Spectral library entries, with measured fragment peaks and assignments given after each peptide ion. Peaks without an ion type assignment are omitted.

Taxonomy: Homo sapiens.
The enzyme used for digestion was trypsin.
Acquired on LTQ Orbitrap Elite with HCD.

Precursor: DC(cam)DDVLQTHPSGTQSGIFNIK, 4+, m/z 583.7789
120.081 24 F immonium
129.102 15 y1-18
147.112 20 y1
248.069 19 a2
260.197 19 y2
276.065 66 b2
330.130 15 internal-DDV
374.240 22 y3
391.092 21 b3
506.119 57 b4
521.308 100 y4
577.195 17 a5
605.185 28 b5
634.392 21 y5
778.444 61 y7
Match probability: 0.99

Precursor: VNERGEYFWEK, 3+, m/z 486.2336
120.081 57 F immonium
129.102 46 y1-18
130.086 37 y1-17
136.076 41 Y immonium
147.113 60 y1
159.092 100 W immonium
186.124 7 a2
197.092 8 b2-17
258.145 50 y2-18
276.156 36 y2
306.160 7 internal-FW-28
316.127 8 internal-WE
334.155 8 internal-FW
462.236 36 y3
609.297 20 y4
622.292 21 y9(2+)
668.296 12 b6-17
670.802 17 y10-17(2+)
679.312 86 y10(2+)
685.328 18 b6
772.369 11 y5
848.381 8 b7
Match probability: 0.99

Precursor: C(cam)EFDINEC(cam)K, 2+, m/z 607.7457
120.081 37 F immonium
129.102 12 y1-18
130.086 8 y1-17
133.043 57 a1
147.113 13 y1
244.093 8 internal-NE
262.085 100 a2
263.104 9 internal-FD
272.071 9 b2-18
289.131 7 y2-18
290.080 72 b2
307.143 63 y2
404.124 7 internal-NEC(cam)
418.175 23 y3-18
436.185 20 y3
437.146 10 b3
472.202 6 internal-DINE
533.201 14 y4-17
534.167 8 b4-18
550.226 49 y4
552.174 16 b4
663.313 41 y5
778.340 47 y6
908.383 7 y7-17
925.407 69 y7
1036.440 6 y8-18
Match probability: 0.99

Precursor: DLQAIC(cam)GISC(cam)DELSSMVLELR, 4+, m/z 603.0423
133.043 27 C(cam) immonium
175.118 20 y1
201.123 72 a2
229.117 20 b2
245.076 16 internal-DE
248.069 20 internal-SC(cam)
271.175 8 y2-17
276.065 9 internal-C(cam)D
288.202 40 y2
357.175 34 b3
363.095 14 internal-SC(cam)D
405.105 13 internal-C(cam)DE
417.245 44 y3
428.213 58 b4
513.305 8 y4-17
518.189 8 internal-C(cam)DEL
530.328 100 y4
541.300 27 b5
629.399 68 y5
758.342 13 b7
760.438 29 y6
847.471 36 y7
934.499 66 y8
1047.587 21 y9
1291.651 11 y11
Match probability: 0.99

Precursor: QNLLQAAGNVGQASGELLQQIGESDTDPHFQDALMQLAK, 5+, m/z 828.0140
186.087 12 internal-GQ
187.071 11 internal-GE
218.150 13 y2
235.119 14 internal-PH
242.150 16 internal-LQ
243.108 16 b2
257.124 18 internal-QQ
274.103 12 internal-SGE
331.234 10 y3
339.165 12 b3-17
356.192 21 b3
370.209 17 internal-LQQ
452.250 12 b4-17
469.277 17 b4
597.337 20 b5
651.343 25 y11(2+)
668.372 25 b6
699.863 89 y12(2+)
722.383 12 b7-17
739.407 21 b7
774.457 11 y7
796.432 10 b8
893.447 15 b9-17
908.930 26 y16(2+)
910.467 36 b9
973.452 12 y17(2+)
992.520 10 b10-17
1001.963 100 y18(2+)
1009.540 12 b10
1017.540 12 y9
1058.510 31 y19(2+)
1114.027 17 y20-17(2+)
1122.537 11 y20(2+)
1164.607 19 y10
1178.055 13 y21-17(2+)
1398.720 38 y12
Match probability: 0.99